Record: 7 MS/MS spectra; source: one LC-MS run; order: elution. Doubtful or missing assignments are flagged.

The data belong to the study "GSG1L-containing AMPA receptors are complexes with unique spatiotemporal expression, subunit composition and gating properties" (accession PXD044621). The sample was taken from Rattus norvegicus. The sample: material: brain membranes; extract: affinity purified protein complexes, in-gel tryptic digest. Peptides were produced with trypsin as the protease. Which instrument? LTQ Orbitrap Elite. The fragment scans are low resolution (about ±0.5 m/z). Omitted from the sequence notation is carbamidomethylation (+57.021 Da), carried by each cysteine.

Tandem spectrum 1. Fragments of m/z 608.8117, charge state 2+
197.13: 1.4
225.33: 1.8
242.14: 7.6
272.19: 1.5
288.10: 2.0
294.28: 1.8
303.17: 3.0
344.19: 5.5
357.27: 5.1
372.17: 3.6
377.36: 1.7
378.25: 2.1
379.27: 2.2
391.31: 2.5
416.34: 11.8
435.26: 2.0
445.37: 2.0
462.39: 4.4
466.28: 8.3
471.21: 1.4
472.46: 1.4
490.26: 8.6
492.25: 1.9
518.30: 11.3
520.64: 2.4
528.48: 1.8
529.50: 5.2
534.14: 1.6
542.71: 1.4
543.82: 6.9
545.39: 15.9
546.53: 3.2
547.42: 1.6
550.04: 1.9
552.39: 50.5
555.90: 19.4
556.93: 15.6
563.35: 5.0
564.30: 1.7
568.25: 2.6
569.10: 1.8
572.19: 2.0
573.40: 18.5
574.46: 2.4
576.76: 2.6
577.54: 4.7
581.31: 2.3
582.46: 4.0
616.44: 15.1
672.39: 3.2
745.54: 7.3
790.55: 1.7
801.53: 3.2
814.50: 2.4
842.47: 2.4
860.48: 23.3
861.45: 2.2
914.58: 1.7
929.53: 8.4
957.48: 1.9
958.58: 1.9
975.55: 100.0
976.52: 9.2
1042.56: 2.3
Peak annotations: {"242.14": "b2", "303.17": "y2", "357.27": "b3", "416.34": "y3", "545.39": "y4", "546.53": "y4 13C", "552.39": "y9^2", "573.40": "a5", "616.44": "y5", "672.39": "b6", "745.54": "y6", "801.53": "b7", "842.47": "y7-H2O", "860.48": "y7", "861.45": "y7 13C", "975.55": "y8", "976.52": "y8 13C", "1042.56": "b9"}
Best match: LKDS(fo)EAELQR (prob. 90%)
Calculated mass: 1215.6095 Da; Cleavages seen: 9 of 9; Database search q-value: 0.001; Measured neutral mass: 1215.609 Da

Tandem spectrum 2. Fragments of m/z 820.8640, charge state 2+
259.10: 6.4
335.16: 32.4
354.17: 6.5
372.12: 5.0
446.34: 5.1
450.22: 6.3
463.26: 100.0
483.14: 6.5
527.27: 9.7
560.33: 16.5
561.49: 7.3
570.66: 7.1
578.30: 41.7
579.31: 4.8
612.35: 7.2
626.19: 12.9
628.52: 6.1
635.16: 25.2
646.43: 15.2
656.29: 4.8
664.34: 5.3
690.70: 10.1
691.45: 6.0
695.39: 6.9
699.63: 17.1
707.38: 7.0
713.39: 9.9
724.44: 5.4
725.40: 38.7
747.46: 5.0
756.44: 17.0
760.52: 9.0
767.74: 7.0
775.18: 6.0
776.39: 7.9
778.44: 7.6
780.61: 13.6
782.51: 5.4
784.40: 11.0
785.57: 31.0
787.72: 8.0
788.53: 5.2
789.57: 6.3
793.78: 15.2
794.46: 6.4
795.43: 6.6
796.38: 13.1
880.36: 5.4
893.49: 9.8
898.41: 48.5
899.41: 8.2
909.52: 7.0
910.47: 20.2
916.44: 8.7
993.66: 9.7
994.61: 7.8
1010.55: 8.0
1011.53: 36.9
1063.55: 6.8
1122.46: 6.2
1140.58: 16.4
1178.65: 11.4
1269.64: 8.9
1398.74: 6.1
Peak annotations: {"354.17": "b3-H2O", "372.12": "b3", "446.34": "y3-NH3", "463.26": "y3", "483.14": "b4-H2O", "560.33": "y4-H2O", "561.49": "y4-H2O 13C", "578.30": "y4", "579.31": "y4 13C", "612.35": "b5-H2O", "707.38": "y5-H2O", "713.39": "b6-H2O", "725.40": "y5", "756.44": "y12^2", "778.44": "y6-H2O", "796.38": "y6", "893.49": "y7-NH3", "898.41": "b8-H2O", "910.47": "y7", "916.44": "b8", "1011.53": "y8", "1063.55": "b9", "1122.46": "y9-H2O", "1140.58": "y9", "1178.65": "b10", "1269.64": "y10", "1398.74": "y11"}
Best match: ELEEETNAFN(deam)CRK (prob. 99%)
Calculated mass: 1639.7148 Da; Cleavages seen: 10 of 12; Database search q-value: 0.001; Measured neutral mass: 1639.713 Da

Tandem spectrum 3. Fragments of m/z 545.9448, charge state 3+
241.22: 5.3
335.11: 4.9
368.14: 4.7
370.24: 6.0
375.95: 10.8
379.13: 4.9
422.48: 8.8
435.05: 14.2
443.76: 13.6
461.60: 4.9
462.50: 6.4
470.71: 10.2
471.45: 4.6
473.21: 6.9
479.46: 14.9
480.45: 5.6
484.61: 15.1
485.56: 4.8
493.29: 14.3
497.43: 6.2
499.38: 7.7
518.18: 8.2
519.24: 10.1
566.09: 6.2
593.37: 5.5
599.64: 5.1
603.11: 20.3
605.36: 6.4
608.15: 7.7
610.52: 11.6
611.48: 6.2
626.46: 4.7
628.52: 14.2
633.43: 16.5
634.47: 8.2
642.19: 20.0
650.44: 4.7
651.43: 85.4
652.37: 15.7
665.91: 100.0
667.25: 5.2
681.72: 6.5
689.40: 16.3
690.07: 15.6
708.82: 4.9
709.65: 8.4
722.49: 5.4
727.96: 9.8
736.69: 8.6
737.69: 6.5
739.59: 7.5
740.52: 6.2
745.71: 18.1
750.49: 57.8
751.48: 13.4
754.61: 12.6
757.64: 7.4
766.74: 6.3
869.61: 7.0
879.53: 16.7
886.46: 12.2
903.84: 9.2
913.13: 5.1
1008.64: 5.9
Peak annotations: {"375.95": "y6^2", "422.48": "y3", "435.05": "b7-H2O^2", "443.76": "b7^2", "471.45": "a4", "493.29": "b8^2", "499.38": "b4", "610.52": "b5-H2O", "628.52": "b5", "633.43": "y5-H2O", "634.47": "y5-H2O 13C", "651.43": "y5", "652.37": "y5 13C", "736.69": "b12-H2O^2", "745.71": "b12^2 or y12-H2O^2", "750.49": "y6", "751.48": "y6 13C", "754.61": "y12^2", "757.64": "b6", "879.53": "y7", "886.46": "b7", "1008.64": "y8"}
Best match: KKELEEEVS(fo)NFQK (prob. 90%)
Calculated mass: 1634.8152 Da; Cleavages seen: 7 of 12; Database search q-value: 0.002; Measured neutral mass: 1634.813 Da

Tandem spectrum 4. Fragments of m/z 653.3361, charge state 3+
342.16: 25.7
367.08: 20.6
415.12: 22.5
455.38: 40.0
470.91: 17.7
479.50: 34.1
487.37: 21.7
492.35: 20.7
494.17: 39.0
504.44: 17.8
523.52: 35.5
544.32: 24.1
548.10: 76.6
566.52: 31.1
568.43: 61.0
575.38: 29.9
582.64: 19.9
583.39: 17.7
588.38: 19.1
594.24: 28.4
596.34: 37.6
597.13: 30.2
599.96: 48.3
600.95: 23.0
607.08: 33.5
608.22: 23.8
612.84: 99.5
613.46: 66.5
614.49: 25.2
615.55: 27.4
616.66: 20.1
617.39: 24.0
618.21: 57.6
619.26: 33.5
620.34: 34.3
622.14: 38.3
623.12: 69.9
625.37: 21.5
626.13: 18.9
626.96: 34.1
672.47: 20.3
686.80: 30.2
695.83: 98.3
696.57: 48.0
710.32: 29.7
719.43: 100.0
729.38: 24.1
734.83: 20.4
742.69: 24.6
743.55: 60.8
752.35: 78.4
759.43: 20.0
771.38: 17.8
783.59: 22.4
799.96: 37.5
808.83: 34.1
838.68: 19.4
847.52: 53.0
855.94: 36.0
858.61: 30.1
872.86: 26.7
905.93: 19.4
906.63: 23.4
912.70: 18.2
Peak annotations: {"342.16": "b4", "455.38": "b5", "487.37": "y4-NH3", "492.35": "b10^2", "504.44": "y4", "568.43": "b6", "575.38": "y5", "588.38": "y11^2", "620.34": "b12^2", "695.83": "y13^2", "719.43": "y7", "752.35": "y14^2", "783.59": "b8", "847.52": "y8", "855.94": "b17^2", "906.63": "b18^2", "912.70": "b9"}
Best match: AAAQLLQSQ(deam)AQQSGAQQTK (prob. 85%); else AAAQLLQSQAQ(deam)QSGAQQTK (prob. 5%)
Positional isomers that this scan does not fully resolve.
Calculated mass: 1956.9865 Da; Cleavages seen: 12 of 18; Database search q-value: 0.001; Measured neutral mass: 1956.986 Da

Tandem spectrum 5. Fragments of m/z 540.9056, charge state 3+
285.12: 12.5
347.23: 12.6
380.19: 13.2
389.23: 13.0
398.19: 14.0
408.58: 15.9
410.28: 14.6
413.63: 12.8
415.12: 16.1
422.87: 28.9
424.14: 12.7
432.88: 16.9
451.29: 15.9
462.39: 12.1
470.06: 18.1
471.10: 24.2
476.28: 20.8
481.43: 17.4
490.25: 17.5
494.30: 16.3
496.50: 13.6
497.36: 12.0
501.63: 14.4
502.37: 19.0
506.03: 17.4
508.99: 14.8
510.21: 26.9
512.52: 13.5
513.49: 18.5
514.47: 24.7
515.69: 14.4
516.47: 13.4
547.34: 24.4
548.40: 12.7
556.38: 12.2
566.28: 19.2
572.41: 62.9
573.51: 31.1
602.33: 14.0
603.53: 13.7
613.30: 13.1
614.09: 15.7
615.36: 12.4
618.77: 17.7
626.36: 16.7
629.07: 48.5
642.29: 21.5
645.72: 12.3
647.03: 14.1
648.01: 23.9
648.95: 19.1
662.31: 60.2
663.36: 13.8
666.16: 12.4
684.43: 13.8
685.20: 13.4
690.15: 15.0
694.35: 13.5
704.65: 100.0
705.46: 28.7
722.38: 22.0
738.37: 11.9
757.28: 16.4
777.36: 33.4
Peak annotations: {"285.12": "b2", "347.23": "y3", "380.19": "b3-H2O or y7-H2O^2", "389.23": "y7^2", "398.19": "b3", "422.87": "b7^2", "432.88": "y8^2", "476.28": "y4", "490.25": "y9^2", "547.34": "y5", "642.29": "b5", "662.31": "y6", "663.36": "y6 13C", "694.35": "b12^2", "757.28": "b6", "777.36": "y7"}
Best match: HFLEDN(deam)SDDAELSK (prob. 95%)
Calculated mass: 1619.6951 Da; Cleavages seen: 10 of 13; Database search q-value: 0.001; Measured neutral mass: 1619.695 Da

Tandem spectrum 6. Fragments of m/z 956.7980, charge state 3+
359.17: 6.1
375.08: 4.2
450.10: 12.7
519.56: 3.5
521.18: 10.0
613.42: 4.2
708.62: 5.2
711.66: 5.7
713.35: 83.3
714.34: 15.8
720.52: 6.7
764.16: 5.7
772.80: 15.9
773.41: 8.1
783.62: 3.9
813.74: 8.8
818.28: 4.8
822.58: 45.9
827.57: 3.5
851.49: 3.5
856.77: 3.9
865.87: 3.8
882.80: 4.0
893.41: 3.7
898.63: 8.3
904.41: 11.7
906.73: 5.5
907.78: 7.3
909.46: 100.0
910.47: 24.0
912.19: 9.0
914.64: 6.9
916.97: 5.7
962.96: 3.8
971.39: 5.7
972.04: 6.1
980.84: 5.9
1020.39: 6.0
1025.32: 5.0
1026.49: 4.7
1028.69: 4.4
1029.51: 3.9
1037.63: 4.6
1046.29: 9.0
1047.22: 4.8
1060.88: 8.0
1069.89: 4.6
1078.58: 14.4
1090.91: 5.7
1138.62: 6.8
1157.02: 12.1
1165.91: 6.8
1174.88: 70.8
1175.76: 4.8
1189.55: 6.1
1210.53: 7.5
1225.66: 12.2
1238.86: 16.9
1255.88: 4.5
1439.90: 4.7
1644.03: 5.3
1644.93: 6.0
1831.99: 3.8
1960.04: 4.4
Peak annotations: {"359.17": "y3", "375.08": "b3-H2O", "450.10": "b4", "521.18": "b5", "613.42": "y11^2", "713.35": "y6", "714.34": "y6 13C", "772.80": "b14^2", "813.74": "b15-H2O^2 or b15-NH3^2", "818.28": "b8", "822.58": "b15^2", "865.87": "b16^2", "909.46": "y8", "910.47": "y8 13C", "912.19": "y16^2", "971.39": "b18-H2O^2", "1037.63": "y9", "1046.29": "b10", "1047.22": "b10 13C", "1078.58": "b20^2", "1138.62": "y10", "1174.88": "y21^2", "1225.66": "y11", "1238.86": "y23^2"}
Best match: (fo)-NSYGAPAEDIKQNQVSTQPVPQEPSR (prob. 70%); else NS(fo)YGAPAEDIKQNQVSTQPVPQEPSR (prob. 15%)
Positional isomers that this scan does not fully resolve.
Measured neutral mass: 2867.372 Da

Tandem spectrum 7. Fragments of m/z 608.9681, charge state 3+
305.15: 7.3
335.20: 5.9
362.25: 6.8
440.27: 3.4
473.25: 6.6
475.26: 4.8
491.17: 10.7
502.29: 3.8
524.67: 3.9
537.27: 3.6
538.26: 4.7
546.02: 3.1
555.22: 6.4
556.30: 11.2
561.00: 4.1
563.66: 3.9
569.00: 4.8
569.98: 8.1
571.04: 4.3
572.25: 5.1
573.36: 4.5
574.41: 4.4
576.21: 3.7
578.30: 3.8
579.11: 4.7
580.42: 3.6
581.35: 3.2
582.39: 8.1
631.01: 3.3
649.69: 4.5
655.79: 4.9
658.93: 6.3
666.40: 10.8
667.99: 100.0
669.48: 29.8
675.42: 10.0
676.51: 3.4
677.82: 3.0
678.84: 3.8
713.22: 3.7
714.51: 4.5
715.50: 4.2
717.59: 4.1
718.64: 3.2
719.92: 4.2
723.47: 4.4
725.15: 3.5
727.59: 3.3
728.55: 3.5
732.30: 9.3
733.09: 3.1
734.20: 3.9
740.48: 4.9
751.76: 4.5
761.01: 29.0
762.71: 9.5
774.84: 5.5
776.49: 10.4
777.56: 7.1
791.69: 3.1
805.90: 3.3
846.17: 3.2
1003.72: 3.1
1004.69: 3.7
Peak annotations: {"305.15": "b2", "362.25": "b3", "491.17": "b4", "569.98": "b10-H2O^2", "655.79": "b12^2", "667.99": "y12^2", "669.48": "y6", "732.30": "y13^2"}
Best match: (fo)-FEGEPTTHTQPGVQLR (prob. 35%)
Measured neutral mass: 1823.882 Da